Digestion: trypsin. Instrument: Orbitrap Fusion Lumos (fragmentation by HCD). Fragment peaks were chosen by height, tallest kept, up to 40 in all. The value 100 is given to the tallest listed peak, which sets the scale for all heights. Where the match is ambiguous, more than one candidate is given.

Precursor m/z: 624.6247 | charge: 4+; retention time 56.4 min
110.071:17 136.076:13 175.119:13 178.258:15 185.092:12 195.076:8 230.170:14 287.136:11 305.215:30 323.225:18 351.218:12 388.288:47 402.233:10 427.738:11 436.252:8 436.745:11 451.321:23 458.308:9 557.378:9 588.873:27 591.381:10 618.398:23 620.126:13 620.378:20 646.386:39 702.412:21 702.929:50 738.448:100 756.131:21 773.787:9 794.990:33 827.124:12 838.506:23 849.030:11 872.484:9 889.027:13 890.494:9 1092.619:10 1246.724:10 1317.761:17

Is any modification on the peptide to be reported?
Affirmative: a TMTpro tag on K4 and a TMTpro tag on K16.

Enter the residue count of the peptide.
Residues: 17.

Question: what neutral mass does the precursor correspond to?
It comes to 2494.470 Da, via (m/z − 1.00728) × 4.

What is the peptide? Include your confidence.
QTGK[TMTpro]TSIAIDTIINQK[TMTpro]R
Probability correct: 99%

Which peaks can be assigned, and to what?
175.119 [y1+]; 287.136 [b3+]; 305.215 [tag ion]; 351.218 [b4-H2O++]; 402.233 [b5-NH3++]; 588.873 [y7++]; 591.381 [TGK[TMTpro] internal]; 620.126 [prec-H2O++++]; 620.378 [prec-H2O++++ 13C]; 646.386 [y8++]; 702.412 [b4-NH3+]; 702.929 [y9++]; 738.448 [y10++]; 756.131 [y15+++]; 794.990 [y11++]; 838.506 [y12++]; 889.027 [y13++]; 890.494 [b6-NH3+]

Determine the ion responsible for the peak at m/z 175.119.
m/z: 175.119 | Ion: y1+ | Description: the last residue (R), charge 1+

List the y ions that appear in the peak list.
y1, y7, y8, y9, y10, y11, y12, y13 and y15.

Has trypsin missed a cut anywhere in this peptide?
Total missed: 2 (after K4 and K16).

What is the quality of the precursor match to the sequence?
The mass error is -1.2 ppm, as the calculated m/z is 624.6255.